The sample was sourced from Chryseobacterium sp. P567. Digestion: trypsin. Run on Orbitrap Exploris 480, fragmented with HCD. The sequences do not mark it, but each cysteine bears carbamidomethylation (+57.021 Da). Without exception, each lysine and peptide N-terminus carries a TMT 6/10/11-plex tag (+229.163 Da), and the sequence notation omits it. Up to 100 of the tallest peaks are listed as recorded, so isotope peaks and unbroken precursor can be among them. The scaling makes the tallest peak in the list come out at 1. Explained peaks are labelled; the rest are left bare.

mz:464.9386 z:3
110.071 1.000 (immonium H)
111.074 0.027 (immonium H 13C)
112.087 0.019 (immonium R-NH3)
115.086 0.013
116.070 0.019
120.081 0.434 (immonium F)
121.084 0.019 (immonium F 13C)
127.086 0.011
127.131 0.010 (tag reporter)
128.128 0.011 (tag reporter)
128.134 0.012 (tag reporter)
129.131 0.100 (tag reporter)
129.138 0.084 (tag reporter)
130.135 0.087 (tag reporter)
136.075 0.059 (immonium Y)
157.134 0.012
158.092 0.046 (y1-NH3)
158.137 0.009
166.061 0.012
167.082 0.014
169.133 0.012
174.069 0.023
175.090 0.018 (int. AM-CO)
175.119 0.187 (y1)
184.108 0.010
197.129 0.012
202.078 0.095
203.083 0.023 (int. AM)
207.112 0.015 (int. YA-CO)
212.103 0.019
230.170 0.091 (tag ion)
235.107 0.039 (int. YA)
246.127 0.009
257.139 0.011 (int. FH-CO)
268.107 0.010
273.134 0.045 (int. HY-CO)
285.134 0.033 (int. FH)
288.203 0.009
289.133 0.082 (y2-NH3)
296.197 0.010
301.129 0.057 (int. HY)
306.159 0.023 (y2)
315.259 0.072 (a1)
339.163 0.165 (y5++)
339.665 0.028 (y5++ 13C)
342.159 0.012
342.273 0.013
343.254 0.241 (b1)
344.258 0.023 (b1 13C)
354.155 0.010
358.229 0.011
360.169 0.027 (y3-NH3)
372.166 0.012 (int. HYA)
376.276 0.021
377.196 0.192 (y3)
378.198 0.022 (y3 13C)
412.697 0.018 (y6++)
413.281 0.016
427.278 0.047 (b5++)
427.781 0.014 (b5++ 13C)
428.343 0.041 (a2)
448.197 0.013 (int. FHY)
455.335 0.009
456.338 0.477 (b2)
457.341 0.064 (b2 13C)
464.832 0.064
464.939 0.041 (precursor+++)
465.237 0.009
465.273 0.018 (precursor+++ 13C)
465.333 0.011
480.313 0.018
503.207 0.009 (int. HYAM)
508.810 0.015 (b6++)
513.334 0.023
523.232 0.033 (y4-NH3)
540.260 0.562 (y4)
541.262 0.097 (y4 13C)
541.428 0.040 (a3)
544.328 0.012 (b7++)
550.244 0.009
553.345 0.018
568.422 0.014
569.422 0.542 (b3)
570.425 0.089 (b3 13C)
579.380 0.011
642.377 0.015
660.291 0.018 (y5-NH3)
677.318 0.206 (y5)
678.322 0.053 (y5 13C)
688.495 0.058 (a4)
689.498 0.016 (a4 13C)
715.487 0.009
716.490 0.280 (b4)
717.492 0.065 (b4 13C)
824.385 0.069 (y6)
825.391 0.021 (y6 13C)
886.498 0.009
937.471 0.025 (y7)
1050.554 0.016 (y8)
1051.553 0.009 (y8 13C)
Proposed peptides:
1) IILFHYAMR (99%)
Precursor error: -0.8 ppm; Bond coverage: 8 of 8; Neutral mass: 1391.794 Da